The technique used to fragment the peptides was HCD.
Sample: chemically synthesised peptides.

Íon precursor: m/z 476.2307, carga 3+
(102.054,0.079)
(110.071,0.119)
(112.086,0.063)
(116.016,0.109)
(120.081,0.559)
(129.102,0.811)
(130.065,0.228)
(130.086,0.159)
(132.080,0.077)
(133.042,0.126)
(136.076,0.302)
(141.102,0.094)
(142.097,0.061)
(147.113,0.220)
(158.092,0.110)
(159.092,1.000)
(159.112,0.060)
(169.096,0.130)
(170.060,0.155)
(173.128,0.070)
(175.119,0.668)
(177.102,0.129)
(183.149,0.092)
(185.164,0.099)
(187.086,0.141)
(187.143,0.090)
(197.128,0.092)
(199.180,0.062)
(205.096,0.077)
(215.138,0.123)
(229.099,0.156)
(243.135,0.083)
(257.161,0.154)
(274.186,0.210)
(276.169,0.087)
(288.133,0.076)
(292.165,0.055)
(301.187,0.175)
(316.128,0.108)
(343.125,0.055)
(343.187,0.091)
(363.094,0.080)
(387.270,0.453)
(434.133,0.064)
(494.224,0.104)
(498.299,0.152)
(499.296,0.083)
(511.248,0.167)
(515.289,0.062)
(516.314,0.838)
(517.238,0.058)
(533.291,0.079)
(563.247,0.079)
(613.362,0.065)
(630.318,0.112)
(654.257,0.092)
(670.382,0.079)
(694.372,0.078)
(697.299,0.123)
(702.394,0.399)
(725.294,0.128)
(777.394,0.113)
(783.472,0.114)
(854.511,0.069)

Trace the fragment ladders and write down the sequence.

The neutral mass calculated from the precursor m/z 476.2307 and charge 3+ is 1425.670 Da.

Take water plus a proton (19.018) as the start and read the y series from the C-terminus:
y1 175.119: +156.101 = R
y2 274.186: +99.067 = V
y3 387.270: +113.084 = L/I
y4 516.314: +129.044 = E
y5 702.394: +186.080 = W
Difference between MH+ and the last y ion: 724.28 = an unassigned stretch

b ladder, starting at 1.007 for a proton, read from the N-terminus:
b2 292.165: +291.158 = a gap that fits K + Y (order open)
b4 494.224: +202.059 = a gap that fits A + M, or D + S (order open)
b5 654.257: +160.033 = C(+57.02)
b6 725.294: +71.037 = A

Combined: (291.158 Da)(202.059 Da)C(+57.02)AWELVR. These steps give only the mass of each gap. Leu and Ile weigh the same, so both are written L.

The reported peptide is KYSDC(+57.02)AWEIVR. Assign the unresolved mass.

291.158 Da is KY, whose residues add up to 291.158.
202.059 Da is SD, whose residues add up to 202.059.
Peptide mass: 1425.671 Da (calculated).

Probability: 99%
Peak labels: 102.054 = immonium E; 112.086 = immonium R-NH3; 133.042 = immonium C(cam); 136.076 = immonium Y; 158.092 = y1-NH3; 159.092 = immonium W; 175.119 = y1; 215.138 = int EI-CO; 243.135 = int EI; 257.161 = y2-NH3; 274.186 = y2; 288.133 = int WE-CO; 292.165 = b2; 316.128 = int WE; 343.187 = y5-NH3^2; 363.094 = int SDC(+57.02); 387.270 = y3; 434.133 = int SDC(+57.02)A; 494.224 = b4; 498.299 = y4-H2O; 516.314 = y4; 654.257 = b5; 697.299 = a6; 702.394 = y5; 725.294 = b6